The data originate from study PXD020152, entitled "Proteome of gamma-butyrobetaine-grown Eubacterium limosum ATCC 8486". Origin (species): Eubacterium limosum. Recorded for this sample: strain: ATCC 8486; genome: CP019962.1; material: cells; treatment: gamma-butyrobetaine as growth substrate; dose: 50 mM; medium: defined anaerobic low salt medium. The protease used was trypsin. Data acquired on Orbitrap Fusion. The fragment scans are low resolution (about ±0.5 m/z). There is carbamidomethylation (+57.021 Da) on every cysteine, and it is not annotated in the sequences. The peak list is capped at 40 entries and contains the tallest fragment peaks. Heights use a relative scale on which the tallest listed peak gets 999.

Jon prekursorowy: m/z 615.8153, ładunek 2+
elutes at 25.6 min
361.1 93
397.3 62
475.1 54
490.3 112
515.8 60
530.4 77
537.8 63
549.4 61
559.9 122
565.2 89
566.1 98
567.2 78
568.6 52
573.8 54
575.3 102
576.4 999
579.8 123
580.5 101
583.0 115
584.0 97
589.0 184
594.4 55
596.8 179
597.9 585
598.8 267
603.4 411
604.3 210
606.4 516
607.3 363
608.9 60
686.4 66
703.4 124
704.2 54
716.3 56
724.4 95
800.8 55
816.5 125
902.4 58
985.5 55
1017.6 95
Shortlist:
1. VDAEIVENDVK 0.99
Formula: C52H87N13O21; Calculated mass: 1229.6139 Da; Backbone bonds with an ion: 5 of 10; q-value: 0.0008; Precursor neutral mass: 1229.616 Da; Residues the ladder does not order: V1-E4, V6-E7, V10-K11
Ions assigned: y3 361.1, b4-H2O 397.3, y4 475.1, precursor-H2O++ 606.4, y6-NH3 686.4, y6 703.4, y6 M+1 704.2, y7 816.5, b9 985.5